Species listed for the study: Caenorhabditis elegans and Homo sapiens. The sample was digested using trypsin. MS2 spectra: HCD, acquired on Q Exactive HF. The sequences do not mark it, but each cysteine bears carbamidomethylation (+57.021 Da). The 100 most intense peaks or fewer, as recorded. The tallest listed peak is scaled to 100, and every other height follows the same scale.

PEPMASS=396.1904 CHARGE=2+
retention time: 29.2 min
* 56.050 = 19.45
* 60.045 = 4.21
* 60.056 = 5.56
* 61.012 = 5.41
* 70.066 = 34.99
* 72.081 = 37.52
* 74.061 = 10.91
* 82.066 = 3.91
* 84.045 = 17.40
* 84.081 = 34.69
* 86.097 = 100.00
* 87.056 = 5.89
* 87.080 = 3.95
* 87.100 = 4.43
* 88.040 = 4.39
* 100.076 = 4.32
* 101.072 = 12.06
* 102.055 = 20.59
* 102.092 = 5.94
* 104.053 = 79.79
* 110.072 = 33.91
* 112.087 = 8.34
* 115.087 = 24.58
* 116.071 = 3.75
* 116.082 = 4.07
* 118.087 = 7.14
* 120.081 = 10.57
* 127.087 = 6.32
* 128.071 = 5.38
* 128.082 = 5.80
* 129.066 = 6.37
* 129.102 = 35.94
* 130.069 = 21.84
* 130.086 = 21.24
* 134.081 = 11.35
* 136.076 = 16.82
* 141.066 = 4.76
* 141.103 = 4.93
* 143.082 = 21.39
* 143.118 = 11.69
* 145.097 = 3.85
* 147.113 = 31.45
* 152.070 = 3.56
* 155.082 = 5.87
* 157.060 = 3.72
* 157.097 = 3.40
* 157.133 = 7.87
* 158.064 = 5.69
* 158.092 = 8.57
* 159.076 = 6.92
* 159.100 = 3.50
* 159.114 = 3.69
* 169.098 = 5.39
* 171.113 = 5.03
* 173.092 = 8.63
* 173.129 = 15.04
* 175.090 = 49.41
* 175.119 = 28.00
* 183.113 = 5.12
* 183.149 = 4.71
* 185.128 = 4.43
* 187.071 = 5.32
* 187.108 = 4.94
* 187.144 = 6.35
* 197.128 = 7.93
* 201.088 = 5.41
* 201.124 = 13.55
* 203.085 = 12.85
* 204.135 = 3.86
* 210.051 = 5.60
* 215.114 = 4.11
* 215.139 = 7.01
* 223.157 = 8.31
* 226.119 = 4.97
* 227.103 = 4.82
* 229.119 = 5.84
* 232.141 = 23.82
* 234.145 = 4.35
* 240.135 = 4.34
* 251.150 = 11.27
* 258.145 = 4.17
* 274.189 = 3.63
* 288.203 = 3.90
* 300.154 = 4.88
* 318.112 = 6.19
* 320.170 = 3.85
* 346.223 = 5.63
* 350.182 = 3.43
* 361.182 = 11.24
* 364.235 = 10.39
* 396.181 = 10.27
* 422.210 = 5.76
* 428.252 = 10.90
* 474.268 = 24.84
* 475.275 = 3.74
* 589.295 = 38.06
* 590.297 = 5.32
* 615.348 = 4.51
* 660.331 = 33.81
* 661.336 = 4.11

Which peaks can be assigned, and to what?
175.119 y1, 232.141 y2, 361.182 y3, 474.268 y4, 589.295 y5, 660.331 y6, 203.085 b2, 318.112 b3, 158.092 y1-NH3, 215.114 y2-NH3, 175.090 a2, 300.154 int ADL, 84.045 immonium E-H2O, 86.097 immonium L/I, 88.040 immonium D, 102.055 immonium E, 104.053 immonium M, 112.087 immonium R-NH3, 87.100 immonium L/I iso1, 475.275 y4 iso1, 590.297 y5 iso1, 661.336 y6 iso1

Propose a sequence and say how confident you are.
MADLEGR (very strong)

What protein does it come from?
Intermediate filament protein ifa-4 (ifa-4, P90900, Caenorhabditis elegans), residues 342 to 348.

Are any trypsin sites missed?
No, none.